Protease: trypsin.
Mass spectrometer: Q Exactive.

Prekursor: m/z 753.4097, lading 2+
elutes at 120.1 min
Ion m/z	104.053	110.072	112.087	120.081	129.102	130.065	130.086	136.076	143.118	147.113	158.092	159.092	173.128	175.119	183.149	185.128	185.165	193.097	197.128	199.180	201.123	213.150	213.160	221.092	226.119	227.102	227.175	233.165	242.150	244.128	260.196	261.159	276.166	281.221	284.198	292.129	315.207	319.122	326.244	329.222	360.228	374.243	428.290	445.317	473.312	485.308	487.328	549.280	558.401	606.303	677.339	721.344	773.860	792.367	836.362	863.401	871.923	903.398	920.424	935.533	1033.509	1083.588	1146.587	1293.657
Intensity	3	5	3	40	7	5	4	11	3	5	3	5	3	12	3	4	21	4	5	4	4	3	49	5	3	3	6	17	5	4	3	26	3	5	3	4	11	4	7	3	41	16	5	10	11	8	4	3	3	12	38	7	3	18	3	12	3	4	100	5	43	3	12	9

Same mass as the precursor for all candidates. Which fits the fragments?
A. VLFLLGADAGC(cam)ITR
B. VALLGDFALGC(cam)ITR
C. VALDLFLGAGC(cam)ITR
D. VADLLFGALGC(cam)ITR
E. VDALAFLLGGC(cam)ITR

The answer is A, VLFLLGADAGC(cam)ITR.

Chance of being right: 99%
Labelled peaks: 112.087 imm R-NH3; 120.081 imm F; 158.092 y1-NH3; 175.119 y1; 185.165 a2; 199.180 internal-LL-CO; 213.160 b2; 227.175 internal-LL; 233.165 internal-LF-CO; 242.150 internal-LGA; 261.159 internal-LF; 276.166 y2; 284.198 internal-LLG; 360.228 b3; 374.243 internal-LFL; 445.317 a4; 473.312 b4; 487.328 internal-LFLL; 549.280 y4; 606.303 y5; 677.339 y6; 792.367 y7; 863.401 y8; 903.398 y9-NH3; 920.424 y9; 1033.509 y10; 1146.587 y11; 1293.657 y12